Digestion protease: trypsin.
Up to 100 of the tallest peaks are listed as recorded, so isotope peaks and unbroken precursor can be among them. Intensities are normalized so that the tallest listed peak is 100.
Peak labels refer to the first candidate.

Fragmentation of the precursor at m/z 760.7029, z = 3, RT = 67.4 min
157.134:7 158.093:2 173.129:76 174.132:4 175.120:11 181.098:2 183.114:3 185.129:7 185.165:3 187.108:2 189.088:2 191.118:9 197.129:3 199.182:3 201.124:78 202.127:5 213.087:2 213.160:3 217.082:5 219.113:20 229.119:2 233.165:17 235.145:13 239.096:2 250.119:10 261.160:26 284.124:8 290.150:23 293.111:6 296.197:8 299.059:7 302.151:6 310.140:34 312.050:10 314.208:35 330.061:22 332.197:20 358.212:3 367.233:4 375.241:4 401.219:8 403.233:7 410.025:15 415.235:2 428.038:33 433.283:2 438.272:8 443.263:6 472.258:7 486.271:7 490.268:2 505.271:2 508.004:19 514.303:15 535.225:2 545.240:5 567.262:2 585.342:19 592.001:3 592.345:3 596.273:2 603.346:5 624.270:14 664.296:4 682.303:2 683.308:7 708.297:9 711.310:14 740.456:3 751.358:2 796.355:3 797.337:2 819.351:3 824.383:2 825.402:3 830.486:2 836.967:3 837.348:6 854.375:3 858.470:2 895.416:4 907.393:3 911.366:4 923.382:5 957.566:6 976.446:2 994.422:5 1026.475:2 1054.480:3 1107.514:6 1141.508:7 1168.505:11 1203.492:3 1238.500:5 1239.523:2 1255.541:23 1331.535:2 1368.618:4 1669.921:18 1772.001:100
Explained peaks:
a2 173.129
a2 isotope 174.132
b2-H2O 183.114
b2 201.124
b2 isotope 202.127
int PDA 284.124
int FAA 290.150
y2-NH3 293.111
b3-H2O 296.197
y2 310.140
b3 314.208
int LFA 332.197
int LFAA 403.233
b4-H2O 443.263
b5-H2O 514.303
b6-H2O 585.342
b6 603.346
int PDAFNY 708.297
y7-NH3 837.348
y7 854.375
Interpretation: TVLFAALSGSLDNHPDAFNYQ (confidence 90%)
Mods: none; Monoisotopic mass: 2279.0859 Da; Mass error: +0.4 ppm; Explained intensity: 38%; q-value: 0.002